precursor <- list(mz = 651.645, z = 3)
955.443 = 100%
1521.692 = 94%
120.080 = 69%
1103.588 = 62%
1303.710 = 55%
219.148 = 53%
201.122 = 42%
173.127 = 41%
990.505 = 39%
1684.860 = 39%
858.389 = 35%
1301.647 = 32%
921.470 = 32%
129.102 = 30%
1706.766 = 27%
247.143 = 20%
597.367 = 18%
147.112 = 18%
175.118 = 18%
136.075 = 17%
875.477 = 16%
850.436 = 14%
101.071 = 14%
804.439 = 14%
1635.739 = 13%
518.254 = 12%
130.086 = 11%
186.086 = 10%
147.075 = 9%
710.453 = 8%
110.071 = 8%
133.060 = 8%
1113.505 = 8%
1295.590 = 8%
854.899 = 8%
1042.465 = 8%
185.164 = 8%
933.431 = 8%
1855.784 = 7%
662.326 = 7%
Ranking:
#1 VFANPEDC[+57.0215]VAFGKGENAK - 90%
Modified residues: carbamidomethylation on C8
Intensity explained: 43%
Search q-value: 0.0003
Source protein: Microsomal glutathione S-transferase 1 (MGST1, P10620)
Measured neutral mass: 1951.913 Da
Order not fixed by the main ion series: V1-F2, P5-E6, D7-V9, F11-K13, G14-A17
Matched peaks: 120.080 -> imm(F) | 129.102 -> y1-H2O | 130.086 -> y1-NH3 | 147.112 -> y1 | 201.122 -> y2-NH3 | 219.148 -> a2 | 247.143 -> b2 | 518.254 -> y5 | 850.436 -> y8 | 921.470 -> y9 | 1295.590 -> y12 | 1521.692 -> y14 | 1635.739 -> y15 | 1706.766 -> y16

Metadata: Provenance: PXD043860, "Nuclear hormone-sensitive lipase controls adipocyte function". The sample derives from Homo sapiens. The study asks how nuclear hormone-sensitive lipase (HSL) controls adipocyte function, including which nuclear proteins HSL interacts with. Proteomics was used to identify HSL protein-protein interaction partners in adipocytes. The protease used was trypsin. The measurements were made on Q Exactive. The software merged each recognised isotope cluster into one peak at charge 1.